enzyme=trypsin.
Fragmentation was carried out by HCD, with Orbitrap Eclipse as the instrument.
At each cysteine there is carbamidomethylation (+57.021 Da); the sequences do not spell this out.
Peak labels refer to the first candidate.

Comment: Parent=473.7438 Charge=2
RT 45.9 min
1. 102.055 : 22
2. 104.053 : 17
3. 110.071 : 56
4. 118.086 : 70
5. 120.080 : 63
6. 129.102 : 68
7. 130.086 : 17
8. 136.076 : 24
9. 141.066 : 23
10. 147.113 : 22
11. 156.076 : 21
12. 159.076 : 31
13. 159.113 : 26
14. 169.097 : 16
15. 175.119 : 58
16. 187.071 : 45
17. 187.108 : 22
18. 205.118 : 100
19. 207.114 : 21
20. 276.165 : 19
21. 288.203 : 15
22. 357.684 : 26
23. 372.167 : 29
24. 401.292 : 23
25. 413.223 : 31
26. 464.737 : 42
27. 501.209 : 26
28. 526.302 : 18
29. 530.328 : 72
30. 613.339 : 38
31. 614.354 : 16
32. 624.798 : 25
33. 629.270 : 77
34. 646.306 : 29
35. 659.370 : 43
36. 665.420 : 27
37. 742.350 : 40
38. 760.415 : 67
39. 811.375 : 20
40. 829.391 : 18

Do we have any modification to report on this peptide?
No, none to report.

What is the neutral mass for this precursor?
First m/z − 1.00728, then × 2: 945.473 Da.

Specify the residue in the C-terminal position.
Residue: arginine (R).

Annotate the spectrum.
175.119 is y1 +R | 288.203 is y2 +I | 530.328 is y4 +EL | 659.370 is y5 +E | 760.415 is y6 +T | 187.071 is b2 +AD | 159.076 is a2 | 464.737 is precursor-H2O++ | 102.055 is E immonium

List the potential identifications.
ADTEELIR - almost certain

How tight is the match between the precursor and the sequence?
Since the calculated m/z is 473.7456, the error works out to -3.9 ppm.